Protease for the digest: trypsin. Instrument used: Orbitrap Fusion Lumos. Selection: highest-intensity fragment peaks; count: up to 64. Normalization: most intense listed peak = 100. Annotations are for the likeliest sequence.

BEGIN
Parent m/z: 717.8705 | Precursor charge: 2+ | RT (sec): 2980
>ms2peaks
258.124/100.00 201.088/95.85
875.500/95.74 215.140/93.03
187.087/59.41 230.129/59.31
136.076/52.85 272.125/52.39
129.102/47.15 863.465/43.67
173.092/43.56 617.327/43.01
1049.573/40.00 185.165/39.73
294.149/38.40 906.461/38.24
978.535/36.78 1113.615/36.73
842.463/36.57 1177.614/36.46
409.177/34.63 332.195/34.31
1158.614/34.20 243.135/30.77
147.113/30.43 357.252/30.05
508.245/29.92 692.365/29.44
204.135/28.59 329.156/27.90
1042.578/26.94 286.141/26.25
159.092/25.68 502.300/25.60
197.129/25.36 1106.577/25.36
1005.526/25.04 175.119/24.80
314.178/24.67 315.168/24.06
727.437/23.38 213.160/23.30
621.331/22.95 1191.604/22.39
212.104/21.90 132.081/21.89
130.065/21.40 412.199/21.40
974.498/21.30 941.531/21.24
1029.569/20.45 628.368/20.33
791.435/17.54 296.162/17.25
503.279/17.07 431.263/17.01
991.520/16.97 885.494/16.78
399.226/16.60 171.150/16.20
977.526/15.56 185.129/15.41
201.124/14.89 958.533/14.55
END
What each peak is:
258.124 b(2)
230.129 a(2)
129.102 y(1)-18
294.149 y(2)
906.461 y(8)
1113.615 y(11)-64
842.463 y(8)-64
1177.614 y(11)
409.177 y(3)
147.113 y(1)
508.245 y(4)
692.365 y(6)
1042.578 y(10)-64
286.141 DVA internal
159.092 immonium W
1106.577 y(10)
1005.526 y(9)
727.437 y(7)-64
621.331 y(5)
412.199 b(4)-18
941.531 y(9)-64
628.368 y(6)-64
791.435 y(7)
399.226 DVAL internal
Call: AWATVDVALVDM(ox)K (0.99)
PTMs: oxidation on M12 | Formula: C64H103N15O20S | Monoisotopic mass: 1433.7225 Da | Mass error: +2.8 ppm | Bond coverage: 11 of 12 | Precursor neutral mass: 1433.726 Da
Likely also present: EIAEQFVDAVQGK/2 at m/z 717.37, with y(2) 204.135, b(2) 243.135, y(3) 332.195, y(4) 431.263, y(5) 502.300, y(6) 617.327, y(8) 863.465, y(9) 991.520, y(11) 1191.604